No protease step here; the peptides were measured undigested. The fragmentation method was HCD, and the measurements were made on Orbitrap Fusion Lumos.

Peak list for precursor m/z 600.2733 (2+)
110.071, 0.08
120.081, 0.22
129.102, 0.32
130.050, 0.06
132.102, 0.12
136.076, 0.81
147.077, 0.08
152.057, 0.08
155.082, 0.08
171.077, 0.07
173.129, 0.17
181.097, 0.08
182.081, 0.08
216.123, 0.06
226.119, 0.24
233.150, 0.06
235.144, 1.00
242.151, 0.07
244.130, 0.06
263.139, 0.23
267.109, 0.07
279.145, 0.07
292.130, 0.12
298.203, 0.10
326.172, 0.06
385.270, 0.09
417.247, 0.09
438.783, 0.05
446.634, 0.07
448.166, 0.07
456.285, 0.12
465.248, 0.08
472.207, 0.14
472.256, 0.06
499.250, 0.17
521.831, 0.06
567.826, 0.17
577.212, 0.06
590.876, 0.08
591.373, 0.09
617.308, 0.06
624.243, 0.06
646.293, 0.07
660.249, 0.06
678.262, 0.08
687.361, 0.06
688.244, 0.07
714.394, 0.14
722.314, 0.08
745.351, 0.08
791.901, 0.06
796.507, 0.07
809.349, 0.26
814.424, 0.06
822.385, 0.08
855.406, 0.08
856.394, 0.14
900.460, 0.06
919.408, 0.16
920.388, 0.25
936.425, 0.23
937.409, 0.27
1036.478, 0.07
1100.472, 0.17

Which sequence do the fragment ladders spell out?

The precursor has m/z 600.2733 and charge 2+, which gives a neutral mass of 1198.532 Da.

The y ions, taken from the C-terminus, build up from water plus a proton (19.018):
y1 132.102: +113.084 = L/I
y2 233.150: +101.048 = T
y4 499.250: +266.100 = tentatively E + H, order unknown
y5 646.293: +147.043 = M(+15.99)
y6 809.349: +163.056 = Y
y7 937.409: +128.060 = Q
y8 1100.472: +163.063 = Y
How far from the last y ion to MH+? 99.07 = V

What the steps support is VYQYM(+15.99)[266.100]TL; they leave the rest open. L = Leu or Ile.

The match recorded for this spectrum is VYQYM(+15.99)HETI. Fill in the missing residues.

The gap of 266.100 is HE, calculated 266.102.
Whole peptide: calculated 1198.533 Da, measured 1198.532.

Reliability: high, 99%
Peak labels:
110.071	Imm-H
132.102	y1+
136.076	Imm-Y
233.150	y2+
235.144	a2+
263.139	b2+
267.109	HE internal
292.130	YQ internal
448.166	YM(+15.99)H internal
499.250	y4+
577.212	YM(+15.99)HE internal
646.293	y5+
745.351	y6-CH4SO+
809.349	y6+
920.388	y7-NH3+
937.409	y7+
1036.478	y8-CH4SO+
1100.472	y8+